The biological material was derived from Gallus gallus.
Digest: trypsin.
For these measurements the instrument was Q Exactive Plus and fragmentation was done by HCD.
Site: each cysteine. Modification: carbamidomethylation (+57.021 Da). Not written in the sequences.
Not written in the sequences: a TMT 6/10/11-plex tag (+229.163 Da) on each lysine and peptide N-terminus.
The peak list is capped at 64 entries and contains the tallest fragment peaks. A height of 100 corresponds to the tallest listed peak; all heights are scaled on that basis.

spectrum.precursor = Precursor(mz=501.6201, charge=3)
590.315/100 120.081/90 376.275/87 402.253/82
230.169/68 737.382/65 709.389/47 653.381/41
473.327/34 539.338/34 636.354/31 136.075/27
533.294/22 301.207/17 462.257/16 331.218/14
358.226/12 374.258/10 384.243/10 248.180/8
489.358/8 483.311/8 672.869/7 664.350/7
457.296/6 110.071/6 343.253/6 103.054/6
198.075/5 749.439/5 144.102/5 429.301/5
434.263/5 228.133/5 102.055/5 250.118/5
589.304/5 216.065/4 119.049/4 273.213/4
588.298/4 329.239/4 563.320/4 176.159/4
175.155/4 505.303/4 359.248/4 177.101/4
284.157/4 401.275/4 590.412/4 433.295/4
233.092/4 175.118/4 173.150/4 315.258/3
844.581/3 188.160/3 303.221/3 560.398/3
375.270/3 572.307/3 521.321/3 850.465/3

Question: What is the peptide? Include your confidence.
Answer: TMAGFINYK
Confidence: 99%
Other candidates: n/a

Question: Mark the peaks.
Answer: 120.081 -> Imm-F; 136.075 -> Imm-Y; 228.133 -> internal IN; 230.169 -> intact tag; 303.221 -> a1; 331.218 -> b1; 359.248 -> y1-17; 376.275 -> y1; 434.263 -> a2; 462.257 -> b2; 505.303 -> a3; 533.294 -> b3; 539.338 -> y2; 572.307 -> b4-18; 590.315 -> b4; 636.354 -> y3-17; 653.381 -> y3; 709.389 -> a5; 737.382 -> b5; 749.439 -> y4-17; 850.465 -> b6